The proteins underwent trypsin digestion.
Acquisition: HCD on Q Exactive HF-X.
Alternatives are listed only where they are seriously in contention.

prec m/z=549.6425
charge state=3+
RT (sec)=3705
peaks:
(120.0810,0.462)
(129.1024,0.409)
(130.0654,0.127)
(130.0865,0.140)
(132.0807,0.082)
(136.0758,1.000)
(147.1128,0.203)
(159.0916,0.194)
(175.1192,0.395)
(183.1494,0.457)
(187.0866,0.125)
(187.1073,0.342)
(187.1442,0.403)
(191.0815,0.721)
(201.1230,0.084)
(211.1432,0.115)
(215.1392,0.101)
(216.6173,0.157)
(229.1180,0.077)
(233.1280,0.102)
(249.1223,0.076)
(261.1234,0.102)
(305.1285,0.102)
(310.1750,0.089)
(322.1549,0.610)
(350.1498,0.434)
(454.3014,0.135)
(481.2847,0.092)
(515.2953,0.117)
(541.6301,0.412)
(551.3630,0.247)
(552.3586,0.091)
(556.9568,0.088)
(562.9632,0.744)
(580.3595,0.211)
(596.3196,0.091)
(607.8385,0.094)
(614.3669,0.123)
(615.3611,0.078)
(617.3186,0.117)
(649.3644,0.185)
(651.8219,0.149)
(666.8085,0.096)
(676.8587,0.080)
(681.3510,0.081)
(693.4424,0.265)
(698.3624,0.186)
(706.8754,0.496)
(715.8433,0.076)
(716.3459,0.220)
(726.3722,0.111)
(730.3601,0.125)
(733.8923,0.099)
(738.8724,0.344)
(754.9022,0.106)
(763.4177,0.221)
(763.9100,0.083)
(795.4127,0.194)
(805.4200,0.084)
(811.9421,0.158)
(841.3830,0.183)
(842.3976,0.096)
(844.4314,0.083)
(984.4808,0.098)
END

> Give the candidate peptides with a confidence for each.
1. NPRIVLLDSSLEYK: 0.99

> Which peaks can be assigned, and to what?
129.1024 -> y1-H2O+ | 130.0865 -> y1-NH3+ | 136.0758 -> imm. Y | 147.1128 -> y1+ | 310.1750 -> y2+ | 481.2847 -> b4+ | 552.3586 -> a5+ | 580.3595 -> b5+ | 693.4424 -> b6+ | 726.3722 -> y6+ | 841.3830 -> y7+

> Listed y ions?
y1, y2, y6 and y7.

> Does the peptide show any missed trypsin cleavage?
1 missed: after R3.